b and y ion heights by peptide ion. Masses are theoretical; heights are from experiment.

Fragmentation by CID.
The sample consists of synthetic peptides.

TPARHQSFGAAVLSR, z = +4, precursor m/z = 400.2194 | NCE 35
175.119  1 [y(1)]
188.121  9 [y(3)^2+]
188.440  9 [b(5)^3+]
199.108  1 [b(2)]
231.126  1 [b(6)^3+]
237.655  15 [y(4)^2+]
260.137  1 [b(7)^3+]
262.151  23 [y(2)]
270.145  1 [b(3)]
273.174  3 [y(5)^2+]
282.156  1 [b(5)^2+]
308.692  1 [y(6)^2+]
328.167  1 [b(9)^3+]
346.185  1 [b(6)^2+]
351.846  2 [b(10)^3+]
375.235  68 [y(3)]
375.525  68 [b(11)^3+]
389.701  2 [b(7)^2+]
391.544  5 [y(11)^3+]
408.548  16 [b(12)^3+]
443.578  1 [y(12)^3+]
446.242  15 [b(13)^3+]
454.253  1 [y(9)^2+]
463.236  1 [b(8)^2+]
467.257  1 [y(13)^3+]
474.303  10 [y(4)]
475.253  6 [b(14)^3+]
491.746  3 [b(9)^2+]
499.608  1 [y(14)^3+]
518.283  1 [y(10)^2+]
527.265  28 [b(10)^2+]
545.341  1 [y(5)]
562.783  80 [b(11)^2+]
563.305  100 [b(5)]
612.318  54 [b(12)^2+]
616.378  1 [y(6)]
668.860  1 [b(13)^2+]
673.399  1 [y(7)]
691.363  1 [b(6)]
700.381  1 [y(13)^2+]
712.376  1 [b(14)^2+]

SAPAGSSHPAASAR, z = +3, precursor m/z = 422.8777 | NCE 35
159.076  12 [b(2)]
167.098  1 [y(3)^2+]
175.119  1 [y(1)]
238.135  1 [y(5)^2+]
246.156  1 [y(2)]
256.129  2 [b(3)]
286.661  5 [y(6)^2+]
327.166  7 [b(4)]
333.188  1 [y(3)]
348.159  1 [b(8)^2+]
355.191  2 [y(7)^2+]
384.188  2 [b(5)]
398.707  4 [y(8)^2+]
404.225  14 [y(4)]
432.204  1 [b(10)^2+]
442.223  6 [y(9)^2+]
467.723  1 [b(11)^2+]
470.733  35 [y(10)^2+]
471.220  35 [b(6)]
475.262  1 [y(5)]
506.252  12 [y(11)^2+]
511.239  1 [b(12)^2+]
546.757  1 [b(13)^2+]
554.778  100 [y(12)^2+]
558.252  1 [b(7)]
572.315  1 [y(6)]
590.297  1 [y(13)^2+]
695.311  1 [b(8)]
709.374  1 [y(7)]
796.406  1 [y(8)]
934.438  1 [b(11)]

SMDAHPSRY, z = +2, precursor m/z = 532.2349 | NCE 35
182.081  1 [y(1)]
219.080  4 [b(2)]
261.637  1 [y(4)^2+]
320.131  1 [b(6)^2+]
330.167  10 [y(5)^2+]
334.107  10 [b(3)]
338.182  1 [y(2)]
365.685  10 [y(6)^2+]
405.144  3 [b(4)]
423.199  21 [y(7)^2+]
425.214  4 [y(3)]
441.698  15 [b(8)^2+]
488.719  4 [y(8)^2+]
522.267  100 [y(4)]
542.203  25 [b(5)]
639.255  1 [b(6)]
659.326  23 [y(5)]
726.288  1 [b(7)]
730.363  7 [y(6)]
845.390  11 [y(7)]
882.389  1 [b(8)]
976.431  1 [y(8)]

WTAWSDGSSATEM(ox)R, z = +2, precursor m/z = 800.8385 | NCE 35
288.134  6 [b(2)]
322.154  6 [y(2)]
359.171  6 [b(3)]
399.177  1 [y(7)^2+]
451.197  10 [y(3)]
485.201  1 [y(9)^2+]
545.251  14 [b(4)]
552.245  28 [y(4)]
621.756  10 [y(11)^2+]
623.282  18 [y(5)]
632.283  6 [b(5)]
657.275  27 [y(12)^2+]
707.799  6 [y(13)^2+]
710.314  33 [y(6)]
747.310  33 [b(6)]
797.346  1 [y(7)]
804.331  1 [b(7)]
854.367  52 [y(8)]
891.363  5 [b(8)]
969.394  40 [y(9)]
978.395  5 [b(9)]
1049.432  17 [b(10)]
1056.426  100 [y(10)]
1150.480  4 [b(11)]
1242.505  43 [y(11)]
1279.523  3 [b(12)]
1313.543  39 [y(12)]
1414.590  2 [y(13)]
1426.558  3 [b(13)]

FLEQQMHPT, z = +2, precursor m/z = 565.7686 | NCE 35
217.118  17 [y(2)]
243.112  4 [y(4)^2+]
261.160  33 [b(2)]
307.142  2 [y(5)^2+]
354.177  21 [y(3)]
371.171  2 [y(6)^2+]
390.202  10 [b(3)]
435.692  10 [y(7)^2+]
485.218  23 [y(4)]
492.234  39 [y(8)^2+]
506.239  100 [b(8)^2+]
518.261  14 [b(4)]
613.276  22 [y(5)]
646.320  11 [b(5)]
741.335  29 [y(6)]
777.360  13 [b(6)]
870.377  86 [y(7)]
914.419  17 [b(7)]
983.461  2 [y(8)]
1011.472  20 [b(8)]

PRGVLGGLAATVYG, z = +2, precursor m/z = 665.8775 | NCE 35
239.103  35 [y(2)]
254.161  9 [b(2)]
311.183  2 [b(3)]
319.193  1 [b(7)^2+]
338.171  7 [y(3)]
375.735  4 [b(8)^2+]
410.251  11 [b(4)]
411.253  21 [b(9)^2+]
439.219  8 [y(4)]
446.772  27 [b(10)^2+]
497.296  67 [b(11)^2+]
510.256  8 [y(5)]
523.335  44 [b(5)]
546.830  83 [b(12)^2+]
580.357  7 [b(6)]
581.293  10 [y(6)]
617.351  2 [y(13)^2+]
628.362  92 [b(13)^2+]
637.378  16 [b(7)]
694.377  1 [y(7)]
750.462  31 [b(8)]
751.398  11 [y(8)]
808.420  4 [y(9)]
821.499  36 [b(9)]
892.536  53 [b(10)]
921.504  3 [y(10)]
993.584  32 [b(11)]
1020.572  1 [y(11)]
1077.594  2 [y(12)]
1092.652  100 [b(12)]
1233.695  1 [y(13)]

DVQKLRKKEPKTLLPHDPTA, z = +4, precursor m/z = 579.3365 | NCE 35
191.103  2 [y(2)]
215.103  4 [b(2)]
236.132  1 [b(4)^2+]
288.155  17 [y(3)]
290.184  1 [b(7)^3+]
319.151  1 [y(6)^2+]
332.882  1 [b(8)^3+]
343.161  3 [b(3)]
364.873  1 [y(10)^3+]
370.724  3 [b(6)^2+]
375.693  3 [y(7)^2+]
397.224  2 [y(11)^3+]
403.182  4 [y(4)]
408.247  2 [b(10)^3+]
432.235  2 [y(8)^2+]
434.772  4 [b(7)^2+]
440.238  4 [y(12)^3+]
450.945  45 [b(11)^3+]
471.256  6 [b(4)]
482.759  7 [y(9)^2+]
484.628  15 [b(12)^3+]
498.819  24 [b(8)^2+]
522.323  25 [b(13)^3+]
525.635  12 [y(14)^3+]
540.241  9 [y(5)]
560.017  100 [b(14)^3+]
563.341  41 [b(9)^2+]
584.340  2 [b(5)]
592.368  4 [b(15)^3+]
595.332  22 [y(11)^2+]
615.363  5 [y(16)^3+]
637.294  32 [y(6)]
638.055  37 [b(16)^3+]
658.062  8 [y(17)^3+]
675.914  27 [b(11)^2+]
700.748  20 [y(18)^3+]
708.748  14 [b(18)^3+]
723.901  4 [y(13)^2+]
726.438  5 [b(12)^2+]
733.771  7 [y(19)^3+]
740.441  5 [b(6)]
742.430  40 [b(19)^3+]
750.378  11 [y(7)]
782.980  7 [b(13)^2+]
839.522  18 [b(14)^2+]
863.462  5 [y(8)]
868.536  1 [b(7)]
888.049  3 [b(15)^2+]
922.541  1 [y(16)^2+]
956.578  4 [b(16)^2+]
964.510  5 [y(9)]
986.589  1 [y(17)^2+]
996.631  2 [b(8)]
1014.092  3 [b(17)^2+]
1050.618  1 [y(18)^2+]
1062.618  1 [b(18)^2+]
1125.674  2 [b(9)]
1189.658  1 [y(11)]
1350.822  1 [b(11)]

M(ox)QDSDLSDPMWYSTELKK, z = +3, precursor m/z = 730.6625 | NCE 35
259.171  5 [y(4)^2+]
275.208  2 [y(2)]
276.101  9 [b(2)]
353.211  4 [y(6)^2+]
388.292  5 [y(3)]
391.128  7 [b(3)]
434.742  4 [y(7)^2+]
478.160  4 [b(4)]
517.334  8 [y(4)]
527.782  14 [y(8)^2+]
593.187  14 [b(5)]
593.302  14 [y(9)^2+]
618.382  18 [y(5)]
641.829  42 [y(10)^2+]
699.342  45 [y(11)^2+]
705.414  58 [y(6)]
706.271  14 [b(6)]
742.858  16 [y(12)^2+]
793.303  4 [b(7)]
799.400  26 [y(13)^2+]
856.914  11 [y(14)^2+]
868.477  21 [y(7)]
900.430  44 [y(15)^2+]
908.330  19 [b(8)]
957.943  100 [y(16)^2+]
1005.383  2 [b(9)]
1021.972  12 [y(17)^2+]
1022.437  11 [b(17)^2+]
1054.557  9 [y(8)]
1136.423  9 [b(10)]
1185.597  3 [y(9)]
1282.650  9 [y(10)]
1397.677  1 [y(11)]
1484.709  1 [y(12)]
1673.646  1 [b(14)]

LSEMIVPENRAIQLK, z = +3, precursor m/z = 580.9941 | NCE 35
194.631  1 [y(3)^2+]
201.123  6 [b(2)]
251.173  1 [y(4)^2+]
260.197  1 [y(2)]
330.166  6 [b(3)]
364.742  1 [y(6)^2+]
388.255  1 [y(3)]
421.764  4 [y(7)^2+]
461.206  10 [b(4)]
486.285  1 [y(8)^2+]
501.340  1 [y(4)]
534.812  78 [y(9)^2+]
572.377  3 [y(5)]
574.291  1 [b(5)]
584.346  1 [y(10)^2+]
585.303  1 [b(10)^2+]
620.821  1 [b(11)^2+]
640.888  37 [y(11)^2+]
673.359  6 [b(6)]
677.363  1 [b(12)^2+]
706.408  32 [y(12)^2+]
728.478  1 [y(6)]
741.393  1 [b(13)^2+]
770.929  100 [y(13)^2+]
797.935  1 [b(14)^2+]
814.445  36 [y(14)^2+]
842.521  1 [y(7)]
899.454  1 [b(8)]
971.563  1 [y(8)]
1013.497  1 [b(9)]
1068.616  1 [y(9)]
1167.684  1 [y(10)]
1240.635  1 [b(11)]
1481.778  1 [b(13)]

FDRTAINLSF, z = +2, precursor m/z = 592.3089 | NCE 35
166.086  1 [y(1)]
253.118  38 [y(2)]
263.103  1 [b(2)]
296.148  1 [b(5)^2+]
352.690  1 [b(6)^2+]
366.202  7 [y(3)]
409.711  5 [b(7)^2+]
419.204  4 [b(3)]
461.261  1 [y(8)^2+]
466.253  21 [b(8)^2+]
480.245  13 [y(4)]
509.769  100 [b(9)^2+]
518.775  2 [y(9)^2+]
520.251  3 [b(4)]
664.366  1 [y(6)]
704.373  35 [b(6)]
765.414  1 [y(7)]
818.416  21 [b(7)]
921.515  2 [y(8)]
931.500  68 [b(8)]
1018.532  19 [b(9)]
1036.542  1 [y(9)]